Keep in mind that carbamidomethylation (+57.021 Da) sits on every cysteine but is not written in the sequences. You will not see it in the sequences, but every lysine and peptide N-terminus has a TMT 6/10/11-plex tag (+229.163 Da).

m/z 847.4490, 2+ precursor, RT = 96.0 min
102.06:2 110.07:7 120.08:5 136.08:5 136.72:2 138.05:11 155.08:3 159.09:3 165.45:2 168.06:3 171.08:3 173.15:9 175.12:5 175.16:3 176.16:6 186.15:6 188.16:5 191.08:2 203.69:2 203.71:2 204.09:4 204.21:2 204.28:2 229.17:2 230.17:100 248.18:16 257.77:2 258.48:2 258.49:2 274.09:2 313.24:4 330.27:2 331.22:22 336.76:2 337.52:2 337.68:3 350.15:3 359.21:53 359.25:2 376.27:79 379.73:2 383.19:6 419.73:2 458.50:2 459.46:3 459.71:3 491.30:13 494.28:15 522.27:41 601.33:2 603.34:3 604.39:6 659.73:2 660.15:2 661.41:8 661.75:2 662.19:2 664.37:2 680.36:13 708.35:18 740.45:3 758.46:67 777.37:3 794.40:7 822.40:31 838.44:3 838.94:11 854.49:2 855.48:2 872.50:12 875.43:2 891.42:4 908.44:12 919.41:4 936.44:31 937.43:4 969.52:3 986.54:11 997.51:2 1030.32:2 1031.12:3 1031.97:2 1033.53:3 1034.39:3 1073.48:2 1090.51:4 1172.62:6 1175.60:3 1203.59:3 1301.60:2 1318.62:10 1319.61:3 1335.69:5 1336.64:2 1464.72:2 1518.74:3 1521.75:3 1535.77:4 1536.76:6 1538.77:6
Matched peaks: 102.06 is immonium E, 136.08 is immonium Y, 155.08 is PG internal, 159.09 is immonium W, 230.17 is tag ion, 331.22 is a1, 350.15 is YW internal, 359.21 is b1, 359.25 is y1-NH3, 376.27 is y1, 379.73 is y5^2+, 383.19 is PGLD internal, 491.30 is y2, 494.28 is a2, 522.27 is b2, 604.39 is y3, 661.41 is y4, 680.36 is a3, 708.35 is b3, 740.45 is y5-H2O, 758.46 is y5, 794.40 is a4, 822.40 is b4, 838.44 is p-H2O^2+, 838.94 is p-NH3^2+, 854.49 is y6-H2O, 855.48 is y6-NH3, 872.50 is y6, 908.44 is a5, 919.41 is b5-NH3, 936.44 is b5, 969.52 is y7-NH3, 986.54 is y7, 1073.48 is b7-NH3, 1090.51 is b7, 1172.62 is y8, 1175.60 is a8, 1203.59 is b8, 1301.60 is b9-NH3, 1318.62 is b9, 1335.69 is y9
Best hit: EYWNNPGLDK (confidence 0.99)
Theoretical neutral mass: 1692.8877 Da
Precursor error: -2.5 ppm
Bonds covered: 9 of 9
Precursor neutral mass: 1692.883 Da
Order taken from the database: none

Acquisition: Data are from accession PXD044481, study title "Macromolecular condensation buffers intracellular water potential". Sample origin: Mus musculus. Recorded for this sample: material: primary lung fibroblasts; tmt channels: control, hypoosmotic, hyperosmotic, low temperature, high temperature (duplicates) mixed in one run. The sample was digested using trypsin. Acquisition: HCD on Q Exactive.